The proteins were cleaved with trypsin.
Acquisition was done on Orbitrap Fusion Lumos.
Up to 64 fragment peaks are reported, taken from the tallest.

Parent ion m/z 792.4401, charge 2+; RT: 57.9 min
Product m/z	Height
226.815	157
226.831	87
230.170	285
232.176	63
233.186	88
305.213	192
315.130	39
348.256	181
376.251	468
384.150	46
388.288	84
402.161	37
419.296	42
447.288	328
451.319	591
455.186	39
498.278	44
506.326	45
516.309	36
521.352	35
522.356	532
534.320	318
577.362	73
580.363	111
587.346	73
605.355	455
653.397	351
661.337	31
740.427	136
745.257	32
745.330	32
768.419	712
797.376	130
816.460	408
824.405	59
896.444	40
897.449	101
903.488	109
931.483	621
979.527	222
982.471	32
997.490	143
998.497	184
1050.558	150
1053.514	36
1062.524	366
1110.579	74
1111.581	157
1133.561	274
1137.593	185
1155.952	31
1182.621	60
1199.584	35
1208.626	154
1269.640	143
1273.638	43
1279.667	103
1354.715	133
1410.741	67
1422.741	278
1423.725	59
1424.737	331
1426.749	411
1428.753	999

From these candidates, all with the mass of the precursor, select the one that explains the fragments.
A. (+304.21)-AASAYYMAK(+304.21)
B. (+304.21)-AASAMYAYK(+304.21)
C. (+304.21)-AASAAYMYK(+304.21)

Pick A, (+304.21)-AASAYYMAK(+304.21). A count of matched b and y ions gives 16 for A, 10 for B and 10 for C.

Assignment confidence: almost certain
Fragment annotation:
- b5, 768.419
- b6, 931.483
- y1, 451.319
- y2, 522.356
- b1, 376.251
- b4, 605.355
- y4, 816.460
- b7, 1062.524
- y3, 653.397
- b2, 447.288
- b3, 534.320
- b8, 1133.561
- y5, 979.527
- tag ion, 305.213
- y7, 1137.593
- a1, 348.256
- y8, 1208.626
- y6, 1050.558
- a5, 740.427
- a6, 903.488
- a4, 577.362
- b4-H2O, 587.346
- a3, 506.326
- a2, 419.296
- b3-H2O, 516.309